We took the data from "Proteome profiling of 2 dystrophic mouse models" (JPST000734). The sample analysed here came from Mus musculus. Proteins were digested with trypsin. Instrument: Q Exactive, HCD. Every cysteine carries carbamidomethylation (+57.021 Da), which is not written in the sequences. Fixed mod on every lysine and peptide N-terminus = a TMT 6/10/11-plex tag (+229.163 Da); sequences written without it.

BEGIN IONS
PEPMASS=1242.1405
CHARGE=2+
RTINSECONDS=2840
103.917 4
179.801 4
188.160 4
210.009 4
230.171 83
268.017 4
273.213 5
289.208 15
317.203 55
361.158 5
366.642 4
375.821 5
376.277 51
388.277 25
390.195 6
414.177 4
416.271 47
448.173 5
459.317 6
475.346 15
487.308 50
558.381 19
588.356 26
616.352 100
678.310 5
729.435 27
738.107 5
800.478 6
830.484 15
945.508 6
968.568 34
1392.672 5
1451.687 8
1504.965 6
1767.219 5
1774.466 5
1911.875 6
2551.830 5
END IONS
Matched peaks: 376.277 -> y1 +K; 475.346 -> y2 +V; 317.203 -> b1 +S; 416.271 -> b2 +V; 487.308 -> b3 +A; 616.352 -> b4 +E; 729.435 -> b5 +I; 830.484 -> b6 +T; 558.381 -> y3-CH4SO; 968.568 -> y7-CH4SO; 289.208 -> a1; 388.277 -> a2; 459.317 -> a3; 588.356 -> a4; 230.171 -> cleaved tag
Best candidate: SVAEITNACFEPANQM[Oxidation]VK, probable, 90% or SVAEITNACFEP[Oxidation]ANQMVK, outside chance, 10%
Too few site-determining ions to place the modification firmly.
Modifications: oxidation on M16 | Theoretical neutral mass: 2482.2602 Da | Mass error: +2.5 ppm | Cleavages seen: 8 of 17 | Observed mass: 2482.266 Da | Cleavage: one end was not made by the enzyme